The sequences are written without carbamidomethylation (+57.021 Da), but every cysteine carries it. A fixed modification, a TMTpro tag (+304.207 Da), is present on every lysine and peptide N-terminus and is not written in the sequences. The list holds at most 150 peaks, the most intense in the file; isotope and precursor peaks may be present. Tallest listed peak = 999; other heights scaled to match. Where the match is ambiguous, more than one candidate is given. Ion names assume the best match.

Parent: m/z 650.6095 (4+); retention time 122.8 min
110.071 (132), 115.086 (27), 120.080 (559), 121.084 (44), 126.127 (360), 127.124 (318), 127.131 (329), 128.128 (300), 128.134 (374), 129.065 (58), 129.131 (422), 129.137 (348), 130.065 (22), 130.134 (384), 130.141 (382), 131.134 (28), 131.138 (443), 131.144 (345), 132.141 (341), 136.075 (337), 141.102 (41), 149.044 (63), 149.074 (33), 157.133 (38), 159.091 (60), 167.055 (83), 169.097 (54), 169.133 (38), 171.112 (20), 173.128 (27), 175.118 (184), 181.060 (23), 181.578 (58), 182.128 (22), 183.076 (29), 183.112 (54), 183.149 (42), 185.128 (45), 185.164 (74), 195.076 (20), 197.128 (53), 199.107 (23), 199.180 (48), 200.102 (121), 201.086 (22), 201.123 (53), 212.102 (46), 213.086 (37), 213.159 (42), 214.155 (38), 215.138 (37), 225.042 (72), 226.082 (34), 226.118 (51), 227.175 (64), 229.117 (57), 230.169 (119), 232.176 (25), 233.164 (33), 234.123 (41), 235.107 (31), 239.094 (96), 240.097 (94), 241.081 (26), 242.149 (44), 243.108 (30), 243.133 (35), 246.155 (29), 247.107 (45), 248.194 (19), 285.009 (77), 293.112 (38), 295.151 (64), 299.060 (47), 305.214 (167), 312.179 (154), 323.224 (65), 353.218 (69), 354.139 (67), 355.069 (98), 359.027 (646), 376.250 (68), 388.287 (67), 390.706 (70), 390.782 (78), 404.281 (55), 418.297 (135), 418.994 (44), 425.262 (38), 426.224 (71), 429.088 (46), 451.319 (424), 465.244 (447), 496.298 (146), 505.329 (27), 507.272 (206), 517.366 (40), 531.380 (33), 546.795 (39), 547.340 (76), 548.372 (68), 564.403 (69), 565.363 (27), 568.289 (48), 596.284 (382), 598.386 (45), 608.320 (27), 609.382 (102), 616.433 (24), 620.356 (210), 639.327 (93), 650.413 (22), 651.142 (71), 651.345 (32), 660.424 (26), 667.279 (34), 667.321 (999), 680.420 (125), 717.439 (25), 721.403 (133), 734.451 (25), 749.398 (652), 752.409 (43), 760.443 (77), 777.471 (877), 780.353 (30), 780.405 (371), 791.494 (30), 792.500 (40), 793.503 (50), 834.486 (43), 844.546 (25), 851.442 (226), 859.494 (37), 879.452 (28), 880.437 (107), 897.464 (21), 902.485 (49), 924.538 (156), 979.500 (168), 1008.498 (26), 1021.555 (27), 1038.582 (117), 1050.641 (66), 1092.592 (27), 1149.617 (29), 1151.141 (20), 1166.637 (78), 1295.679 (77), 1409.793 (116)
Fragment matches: y1 (175.118), y2 (312.179), y3 (425.262), y4 (496.298), y5 (609.382), y6 (680.420), y7 (777.471), y8 (924.538), y9 (1038.582), y10 (1166.637), y11 (1295.679), b1 (465.244), b2 (596.284), b3 (667.321), b4 (780.405), b5 (851.442), b6 (979.500), b7 (1092.592), y2-NH3 (295.151), y7-NH3 (760.443), y9-NH3 (1021.555), y10-NH3 (1149.617), a2 (568.289), a3 (639.327), a4 (752.409), internal-PA-CO (141.102), internal-AL-CO (157.133), internal-PA (169.097), internal-AL (185.128), internal-LV-CO (185.164), internal-LL-CO (199.180), internal-AQ (200.102), internal-VE-CO (201.123), internal-LV (213.159), internal-QL-CO (214.155), internal-LL (227.175), internal-VE (229.117), internal-QL (242.149), internal-QN (243.108), internal-PAIA (353.218), immonium H (110.071), immonium F (120.080), whole tag (305.214), reporter ion (126.127), reporter ion (127.124), reporter ion (127.131), reporter ion (128.128), reporter ion (128.134), reporter ion (129.131), reporter ion (129.137), reporter ion (130.134), reporter ion (130.141), reporter ion (131.134), reporter ion (131.138), reporter ion (131.144), reporter ion (132.141), immonium F isotope (121.084)
Interpretation: CMALAQLLVEQNFPAIAIHR
Conf.: confident, 99%
Mods: only the fixed ones; Elemental formula: C110[13C]7H192N30[15N]2O30S2; Mass error: -0.4 ppm; Bond coverage: 18 of 19; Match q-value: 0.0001; Protein: ATP-dependent RNA helicase DDX39A (Ddx39a, Q8VDW0); Residues: 299-318; Protein's organism: Mus musculus; Measured neutral mass: 2598.409 Da; Order not fixed by the main ion series: L8-V9

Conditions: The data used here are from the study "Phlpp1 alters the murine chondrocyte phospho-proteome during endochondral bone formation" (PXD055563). Derived from Mus musculus. Recorded for this sample: material: chondrocytes; extract: total protein (unenriched); fraction: 10. enzyme=trypsin. Spectra were acquired on Orbitrap Fusion Lumos.